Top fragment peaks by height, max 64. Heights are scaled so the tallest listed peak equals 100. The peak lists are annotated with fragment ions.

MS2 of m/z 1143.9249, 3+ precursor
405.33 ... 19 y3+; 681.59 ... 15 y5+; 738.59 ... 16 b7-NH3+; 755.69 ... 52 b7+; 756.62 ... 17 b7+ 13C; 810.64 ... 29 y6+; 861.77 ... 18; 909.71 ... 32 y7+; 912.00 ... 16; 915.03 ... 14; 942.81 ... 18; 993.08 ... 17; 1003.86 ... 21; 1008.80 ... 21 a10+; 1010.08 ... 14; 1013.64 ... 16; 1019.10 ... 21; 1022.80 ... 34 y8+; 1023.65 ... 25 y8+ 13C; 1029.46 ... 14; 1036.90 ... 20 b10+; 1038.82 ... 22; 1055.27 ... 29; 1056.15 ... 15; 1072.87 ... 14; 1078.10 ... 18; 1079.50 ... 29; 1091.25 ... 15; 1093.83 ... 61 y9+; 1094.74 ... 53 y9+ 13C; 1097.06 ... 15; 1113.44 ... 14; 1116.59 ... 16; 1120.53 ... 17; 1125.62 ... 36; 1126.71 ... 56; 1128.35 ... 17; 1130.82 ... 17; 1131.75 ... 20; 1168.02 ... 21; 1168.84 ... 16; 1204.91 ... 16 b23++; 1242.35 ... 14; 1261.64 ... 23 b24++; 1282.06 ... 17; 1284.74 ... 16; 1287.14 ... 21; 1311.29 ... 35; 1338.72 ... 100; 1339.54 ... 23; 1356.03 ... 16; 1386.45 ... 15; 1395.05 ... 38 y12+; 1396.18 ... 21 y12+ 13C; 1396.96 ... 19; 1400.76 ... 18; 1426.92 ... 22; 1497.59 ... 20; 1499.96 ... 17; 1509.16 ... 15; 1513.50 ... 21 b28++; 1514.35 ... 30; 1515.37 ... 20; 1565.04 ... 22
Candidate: INPLSMVPALETEEDGLLIDSVAIVEYLEEK - 90%
Theoretical neutral mass: 3428.7524 Da
Intensity explained: 34%
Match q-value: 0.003
From protein: Glutathione transferase (SELMODRAFT_170109, D8RC22)
Taxon: Selaginella moellendorffii
Precursor neutral mass: 3428.753 Da
Order not shown by the fragments: I1-V7, P8-L10, E11-I19, D20-V22, Y27-L28, E29-K31

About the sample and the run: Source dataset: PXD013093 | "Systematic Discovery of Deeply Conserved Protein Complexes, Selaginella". Origin (species): Selaginella moellendorffii. The sample: run type: fraction series; material: green tissue; extract: native protein extract, size exclusion chromatography; fraction: SEC fraction 26. The protease here was trypsin. For these measurements the instrument was Orbitrap Fusion Lumos. MS2 resolution: low (0.5 m/z tolerance).